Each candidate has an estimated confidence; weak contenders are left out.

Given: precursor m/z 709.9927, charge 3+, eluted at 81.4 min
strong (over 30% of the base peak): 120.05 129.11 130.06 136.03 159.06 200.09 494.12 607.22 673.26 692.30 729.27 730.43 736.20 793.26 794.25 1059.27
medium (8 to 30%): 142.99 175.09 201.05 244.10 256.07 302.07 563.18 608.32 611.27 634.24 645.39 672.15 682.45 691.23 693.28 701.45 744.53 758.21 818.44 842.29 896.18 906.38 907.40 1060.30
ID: QNIC[Carbamidomethyl]QNWDYLGELTM[Oxidation]AR
Assignment confidence: very high, 99%
Formula: C90H138N26O30S2
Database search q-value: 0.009
From protein: Uncharacterized protein (A0A913WUE9)
Taxon: Exaiptasia diaphana
Measured neutral mass: 2126.956 Da
Peak assignments:
  136.03 Y immonium
  159.06 W immonium
  175.09 y1
  494.12 y4
  607.22 y5
  736.20 y6
  758.21 b6
  793.26 y7
  794.25 y7 M+1
  906.38 y8
  1059.27 b8
  1060.30 b8 M+1

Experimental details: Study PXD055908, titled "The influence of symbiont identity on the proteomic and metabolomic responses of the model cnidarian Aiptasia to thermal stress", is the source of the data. The sample comes from Exaiptasia diaphana. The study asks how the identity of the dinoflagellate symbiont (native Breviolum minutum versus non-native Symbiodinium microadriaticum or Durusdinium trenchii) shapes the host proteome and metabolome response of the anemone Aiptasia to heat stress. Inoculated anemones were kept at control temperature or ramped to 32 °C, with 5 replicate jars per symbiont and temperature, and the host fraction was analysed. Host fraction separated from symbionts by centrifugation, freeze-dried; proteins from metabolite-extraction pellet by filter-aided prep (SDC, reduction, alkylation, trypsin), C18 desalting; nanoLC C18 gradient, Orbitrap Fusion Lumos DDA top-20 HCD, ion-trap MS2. Sample conditions: material: host tissue fraction (symbionts removed). For digestion, trypsin was used. The measurements used Orbitrap Fusion Lumos as the mass spectrometer and HCD for fragmentation. MS2 resolution: low (0.5 m/z tolerance).